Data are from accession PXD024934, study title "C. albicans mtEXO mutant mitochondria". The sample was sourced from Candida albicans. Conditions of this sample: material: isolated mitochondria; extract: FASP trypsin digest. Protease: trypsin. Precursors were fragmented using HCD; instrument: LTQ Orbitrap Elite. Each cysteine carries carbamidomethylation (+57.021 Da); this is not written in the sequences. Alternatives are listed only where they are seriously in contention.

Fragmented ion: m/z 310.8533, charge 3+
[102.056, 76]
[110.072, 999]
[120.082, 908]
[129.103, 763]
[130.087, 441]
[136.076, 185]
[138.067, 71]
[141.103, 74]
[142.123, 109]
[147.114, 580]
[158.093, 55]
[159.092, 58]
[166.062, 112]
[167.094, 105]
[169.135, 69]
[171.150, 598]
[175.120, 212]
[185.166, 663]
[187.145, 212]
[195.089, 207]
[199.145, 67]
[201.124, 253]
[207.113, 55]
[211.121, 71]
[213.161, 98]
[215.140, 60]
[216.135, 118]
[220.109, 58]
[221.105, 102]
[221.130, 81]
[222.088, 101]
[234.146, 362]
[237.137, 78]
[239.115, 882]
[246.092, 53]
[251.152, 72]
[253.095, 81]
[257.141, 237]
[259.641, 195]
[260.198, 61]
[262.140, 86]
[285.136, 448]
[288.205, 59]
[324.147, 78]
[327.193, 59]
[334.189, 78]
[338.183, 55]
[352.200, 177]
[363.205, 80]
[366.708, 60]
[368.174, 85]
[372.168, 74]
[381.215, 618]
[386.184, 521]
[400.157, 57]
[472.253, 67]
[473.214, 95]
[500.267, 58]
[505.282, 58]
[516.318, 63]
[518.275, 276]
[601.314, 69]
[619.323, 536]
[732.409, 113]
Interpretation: VVITHFSK
Estimated probability: 99%
Modified residues: none
Molecular formula: C44H71N11O11
Error: +5.0 ppm
Explained intensity: 80%
Cleavages seen: 6 of 7
Order not shown by the fragments: none
Interpreted peaks: immonium H 110.072, immonium F 120.082, y1-H2O 129.103, y1-NH3 130.087, y1 147.114, a2 171.150, internal VI-CO 185.166, internal IT-CO 187.145, b2 199.145, y5+++ 207.113, internal TH-CO 211.121, internal VI 213.161, internal IT 215.140, y2-H2O 216.135, internal TH-H2O 221.105, y2 234.146, internal TH 239.115, internal HF-CO 257.141, y4++ 259.641, internal HF 285.136, internal ITH-H2O 334.189, internal ITH 352.200, y3-H2O 363.205, y6++ 366.708, internal THF-H2O 368.174, internal HFS 372.168, y3 381.215, internal THF 386.184, internal THFS 473.214, y4-H2O 500.267, y4 518.275, y5-H2O 601.314, y5 619.323, y6 732.409